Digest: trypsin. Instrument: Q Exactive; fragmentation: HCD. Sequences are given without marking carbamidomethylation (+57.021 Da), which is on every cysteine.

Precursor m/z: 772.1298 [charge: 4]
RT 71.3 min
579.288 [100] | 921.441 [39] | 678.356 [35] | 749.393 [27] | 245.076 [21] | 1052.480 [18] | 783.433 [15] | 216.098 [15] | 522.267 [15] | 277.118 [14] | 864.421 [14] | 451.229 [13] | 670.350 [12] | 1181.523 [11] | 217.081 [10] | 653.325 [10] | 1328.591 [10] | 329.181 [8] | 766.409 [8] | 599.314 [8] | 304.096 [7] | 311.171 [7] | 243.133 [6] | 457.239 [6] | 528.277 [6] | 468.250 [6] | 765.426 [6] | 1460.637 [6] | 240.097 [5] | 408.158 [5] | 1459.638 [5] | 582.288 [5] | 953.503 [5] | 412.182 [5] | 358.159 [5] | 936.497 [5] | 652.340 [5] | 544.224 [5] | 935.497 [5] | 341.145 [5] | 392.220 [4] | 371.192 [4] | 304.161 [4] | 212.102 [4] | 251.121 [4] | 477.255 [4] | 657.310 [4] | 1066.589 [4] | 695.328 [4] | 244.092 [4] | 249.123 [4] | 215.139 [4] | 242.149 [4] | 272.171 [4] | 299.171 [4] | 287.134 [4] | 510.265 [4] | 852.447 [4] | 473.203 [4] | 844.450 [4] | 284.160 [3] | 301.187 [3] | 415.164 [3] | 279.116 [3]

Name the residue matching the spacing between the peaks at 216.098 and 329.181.
The spacing comes out at 113.083. That corresponds to leucine or isoleucine (L/I), residue mass 113.084.

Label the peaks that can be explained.
304.161 -> y2, 451.229 -> y3, 522.267 -> y4, 579.288 -> y5, 678.356 -> y6, 749.393 -> y7, 864.421 -> y8, 921.441 -> y9, 1052.480 -> y10, 1181.523 -> y11, 1328.591 -> y12, 1459.638 -> y13, 216.098 -> b2, 329.181 -> b3, 457.239 -> b4, 528.277 -> b5, 599.314 -> b6, 670.350 -> b7, 783.433 -> b8, 287.134 -> y2-NH3, 311.171 -> b3-H2O, 510.265 -> b5-H2O, 582.288 -> b6-NH3, 652.340 -> b7-H2O, 653.325 -> b7-NH3, 765.426 -> b8-H2O, 766.409 -> b8-NH3, 953.503 -> b10-H2O, 1066.589 -> b11-H2O, 301.187 -> a3, 215.139 -> internal TL, 242.149 -> internal LQ, 243.133 -> internal LE, 244.092 -> internal GDA, 249.123 -> internal FE-CO, 251.121 -> internal MF-CO, 277.118 -> internal FE, 279.116 -> internal MF, 299.171 -> internal AVGA, 304.096 -> internal MGD, 371.192 -> internal LEQ, 408.158 -> internal MFE, 1460.637 -> y13 iso1

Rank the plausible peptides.
NTLQAAALSTILEQTAMFEMGDAVGAFER
Probability correct: 99%

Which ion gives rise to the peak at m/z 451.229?
The ion observed at m/z 451.229 is y3. It represents the last 3 residues (FER), charge 1+.

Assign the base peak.
The peak at m/z 579.288 is the ion y5, which here means the last 5 residues (GAFER), charge 1+.

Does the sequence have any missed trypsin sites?
No, none.

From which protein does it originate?
Methyl-coenzyme M reductase I subunit beta (mcrB, O27236, Methanothermobacter thermautotrophicus), residues 207 to 235.